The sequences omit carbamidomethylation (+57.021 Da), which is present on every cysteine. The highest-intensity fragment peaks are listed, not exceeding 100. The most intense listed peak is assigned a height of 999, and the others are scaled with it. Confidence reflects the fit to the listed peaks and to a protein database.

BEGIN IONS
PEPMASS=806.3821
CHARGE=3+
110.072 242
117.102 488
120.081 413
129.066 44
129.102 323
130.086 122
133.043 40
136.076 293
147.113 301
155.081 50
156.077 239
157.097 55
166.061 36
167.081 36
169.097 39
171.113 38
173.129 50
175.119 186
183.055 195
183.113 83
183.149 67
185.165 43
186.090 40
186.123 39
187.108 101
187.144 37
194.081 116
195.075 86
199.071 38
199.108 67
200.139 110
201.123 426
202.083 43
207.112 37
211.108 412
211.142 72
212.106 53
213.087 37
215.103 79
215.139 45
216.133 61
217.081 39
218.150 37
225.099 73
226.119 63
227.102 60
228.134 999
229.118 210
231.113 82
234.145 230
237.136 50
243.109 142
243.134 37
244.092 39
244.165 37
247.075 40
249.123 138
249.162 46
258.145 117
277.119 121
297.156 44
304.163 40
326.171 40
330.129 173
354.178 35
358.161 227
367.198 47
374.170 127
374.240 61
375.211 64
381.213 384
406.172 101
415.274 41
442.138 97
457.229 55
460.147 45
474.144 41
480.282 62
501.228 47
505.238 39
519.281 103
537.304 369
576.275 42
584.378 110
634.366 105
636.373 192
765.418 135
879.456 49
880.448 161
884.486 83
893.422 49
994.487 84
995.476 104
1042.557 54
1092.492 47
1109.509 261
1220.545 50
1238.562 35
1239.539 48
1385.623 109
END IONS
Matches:
* DIEVICQEM[+15.9949]EEQQNAPIVQK (0.90)
Modified residues: oxidation on M9 | Error: -0.2 ppm | Explained intensity: 21% | Backbone bonds with an ion: 7 of 19 | Residues the ladder does not order: D1-I2, I5-A15, V18-Q19
Ions assigned:
  129.10 y1-H2O+
  130.09 y1-NH3+
  133.04 imm C(cam)
  147.11 y1+
  201.12 a2+
  211.11 b2-H2O+
  229.12 b2+
  244.17 y4++
  258.15 y2-NH3+
  358.16 b3+
  374.24 y3+
  457.23 b4+
  584.38 y5+

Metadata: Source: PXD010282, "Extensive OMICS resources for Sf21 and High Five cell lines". The study covers Spodoptera frugiperda and Trichoplusia ni. Sample conditions: strain: Sf21; material: cells; extract: tryptic peptides, high pH reversed-phase prefractionated; method: MaxQuant Andromeda peak list, HCD FTMS. Enzymatic digestion was performed using trypsin. These are deconvoluted peaks, so an ion of higher charge, the precursor included, can appear at its 1+ m/z.